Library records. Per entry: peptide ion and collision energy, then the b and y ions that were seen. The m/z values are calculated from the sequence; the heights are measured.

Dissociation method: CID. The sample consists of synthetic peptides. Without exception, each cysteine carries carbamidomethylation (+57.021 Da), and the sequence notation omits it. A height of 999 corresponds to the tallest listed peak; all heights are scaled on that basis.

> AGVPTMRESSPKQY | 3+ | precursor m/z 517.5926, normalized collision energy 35
182.081|29 y1
219.621|1 y3++
228.134|95 b3
268.147|4 y4++
310.140|6 y2
311.663|2 y5++
325.187|4 b4
355.179|2 y6++
357.192|6 b7++
419.701|2 y7++
421.713|8 b8++
438.235|5 y3
465.229|16 b9++
497.751|13 y8++
508.745|54 b10++
535.287|28 y4
557.271|4 b11++
557.275|4 b6
563.271|9 y9++
613.795|23 y10++
621.319|17 b12++
622.320|14 y5
662.322|999 y11++
685.348|112 b13++
709.352|7 y6
711.856|31 y12++
740.367|24 y13++
838.394|8 y7
842.419|2 b8
929.451|1 b9
1016.483|3 b10
1113.536|1 b11
1226.583|1 y10
1241.631|1 b12

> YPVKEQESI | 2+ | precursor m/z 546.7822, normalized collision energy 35
219.134|231 y2
261.123|253 b2
309.168|13 b5++
348.177|55 y3
360.192|169 b3
367.190|15 y6++
437.719|179 b7++
465.251|999 y8++
476.235|51 y4
481.235|849 b8++
488.287|111 b4
605.278|42 y5
617.329|85 b5
733.373|368 y6
745.388|173 b6
832.441|510 y7
874.430|431 b7
929.494|141 y8
961.463|207 b8

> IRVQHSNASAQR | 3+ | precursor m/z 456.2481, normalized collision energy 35
175.119|99 y1
185.134|16 b3++
231.127|6 y4++
249.163|7 b4++
266.646|18 y5++
270.192|57 b2
317.693|612 b5++
323.667|7 y6++
361.209|999 b6++
367.183|82 y7++
369.261|58 b3
374.215|300 y3
418.230|695 b7++
435.712|163 y8++
461.247|379 y4
497.265|666 b9++
497.319|666 b4
499.742|17 y9++
532.284|786 y5
549.276|98 y10++
596.813|138 b11++
634.378|441 b5
646.327|671 y6
721.410|29 b6
733.359|523 y7
835.453|12 b7
870.418|12 y8
906.490|2 b8
993.522|1 b9
1064.560|5 b10

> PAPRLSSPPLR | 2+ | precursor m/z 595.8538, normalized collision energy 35
169.097|6 b2
175.119|163 y1
266.150|9 b3
268.171|24 b5++
285.174|17 y5++
288.203|76 y2
311.687|37 b6++
355.203|24 b7++
385.232|106 y7++
385.256|106 y3
403.730|249 b8++
422.251|382 b4
452.256|184 b9++
463.283|89 y8++
482.309|618 y4
511.809|999 y9++
535.335|84 b5
547.327|160 y10++
569.341|300 y5
622.367|122 b6
656.373|465 y6
709.399|420 b7
769.457|718 y7
806.452|51 b8
903.505|60 b9
925.558|15 y8
1016.589|961 b10
1022.611|25 y9

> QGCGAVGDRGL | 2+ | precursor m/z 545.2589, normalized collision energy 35
186.087|9 b2
189.123|19 y2
259.140|1 y5++
344.193|1 y7++
345.224|88 y3
346.118|50 b3
372.704|3 y8++
403.139|9 b4
451.201|27 b9++
452.719|71 y9++
460.251|65 y4
474.177|29 b5
479.712|50 b10++
481.230|10 y10++
517.273|999 y5
573.245|49 b6
616.341|375 y6
630.266|5 b7
687.378|49 y7
744.400|122 y8
745.293|60 b8
901.394|1 b9
904.431|28 y9
958.416|4 b10
961.452|4 y10

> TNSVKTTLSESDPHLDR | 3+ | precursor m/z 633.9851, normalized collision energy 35
202.119|12 y3++
216.098|82 b2
270.648|116 y4++
290.146|57 y2
303.130|48 b3
316.174|9 b6++
319.174|999 y5++
376.688|37 y6++
402.198|44 b4
403.230|220 y3
420.204|121 y7++
423.240|13 b8++
466.756|20 b9++
484.725|80 y8++
528.241|197 y9++
530.293|27 b5
531.277|47 b10++
540.289|178 y4
574.793|74 b11++
584.783|112 y10++
637.342|102 y5
685.831|138 y12++
732.389|52 b7
749.878|169 y13++
752.369|125 y6
799.413|94 y14++
805.905|35 b15++
839.401|194 y7
842.929|338 y15++
845.473|113 b8
863.418|199 b16++
899.950|30 y16++
932.505|50 b9
968.443|58 y8
1055.475|67 y9
1061.547|44 b10
1148.579|16 b11
1168.559|7 y10
1263.606|329 b12
1370.655|3 y12

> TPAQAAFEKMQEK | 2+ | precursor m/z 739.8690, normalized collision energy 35
270.145|80 b3
276.155|80 y2
398.203|163 b4
404.214|95 y3
469.241|165 b5
470.234|66 y7++
535.254|411 y4
538.266|43 b10++
540.278|136 b6
541.271|705 y9++
602.295|80 b11++
605.300|326 y10++
640.819|988 y11++
663.349|495 y5
666.816|148 b12++
687.346|172 b7
689.345|786 y12++
792.392|338 y6
816.389|256 b8
939.460|747 y7
944.484|137 b9
1010.498|999 y8
1075.524|189 b10
1081.535|982 y9
1203.583|215 b11
1209.593|243 y10
1280.630|201 y11
1332.625|225 b12
1377.683|6 y12